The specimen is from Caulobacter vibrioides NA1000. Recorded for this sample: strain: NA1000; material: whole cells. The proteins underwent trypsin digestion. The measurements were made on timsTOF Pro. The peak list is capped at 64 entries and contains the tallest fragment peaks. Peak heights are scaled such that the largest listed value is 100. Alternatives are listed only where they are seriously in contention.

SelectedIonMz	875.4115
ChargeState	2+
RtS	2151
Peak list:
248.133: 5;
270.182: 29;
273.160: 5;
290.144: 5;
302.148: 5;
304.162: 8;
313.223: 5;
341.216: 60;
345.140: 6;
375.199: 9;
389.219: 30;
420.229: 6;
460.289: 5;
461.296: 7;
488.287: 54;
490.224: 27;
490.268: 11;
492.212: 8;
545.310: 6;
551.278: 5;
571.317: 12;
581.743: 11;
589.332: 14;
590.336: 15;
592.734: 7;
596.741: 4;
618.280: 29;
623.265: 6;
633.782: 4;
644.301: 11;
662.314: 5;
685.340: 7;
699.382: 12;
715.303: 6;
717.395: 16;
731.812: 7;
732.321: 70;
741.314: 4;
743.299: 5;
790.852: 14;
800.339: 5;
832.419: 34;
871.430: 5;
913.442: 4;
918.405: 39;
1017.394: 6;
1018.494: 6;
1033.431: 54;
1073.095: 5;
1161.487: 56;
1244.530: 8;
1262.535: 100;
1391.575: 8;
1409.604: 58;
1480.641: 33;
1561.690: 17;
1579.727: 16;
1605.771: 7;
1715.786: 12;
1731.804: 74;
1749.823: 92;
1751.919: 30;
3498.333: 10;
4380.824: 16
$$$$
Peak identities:
| m/z | ion |
|---|---|
| 304.162 | y(2) +ER |
| 375.199 | y(3) +A |
| 490.224 | y(4) +D |
| 618.280 | y(5) +Q |
| 732.321 | y(6) +N |
| 918.405 | y(7) +W |
| 1033.431 | y(8) +D |
| 1161.487 | y(9) +Q |
| 1262.535 | y(10) +T |
| 1409.604 | y(11) +F |
| 1480.641 | y(12) +A |
| 1579.727 | y(13) +V |
| 270.182 | b(3) +AVV |
| 341.216 | b(4) +A |
| 488.287 | b(5) +F |
| 589.332 | b(6) +T |
| 717.395 | b(7) +Q |
| 832.419 | b(8) +D |
| 1018.494 | b(9) +W |
| 715.303 | y(6)-17 |
| 1244.530 | y(10)-18 |
| 623.265 | y(10)-17^2+ |
| 1391.575 | y(11)-18 |
| 731.812 | y(12)-18^2+ |
| 1561.690 | y(13)-18 |
| 571.317 | b(6)-18 |
| 699.382 | b(7)-18 |
| 313.223 | a(4) |
| 460.289 | a(5) |
| 1749.823 | precursor |
| 345.140 | internal-TQD |
Proposed peptide: AVVAFTQDWNQDAER, 99%
Chemical formula: C76H112N22O26
Error: -1.9 ppm
Bond coverage: 12 of 14
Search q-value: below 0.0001
Protein match: Poly(A) polymerase/tRNA-nucleotidyltransferase (CCNA_00413, A0A0H3C6S6)
Location: 109-123
Species: Caulobacter vibrioides
Measured neutral mass: 1748.808 Da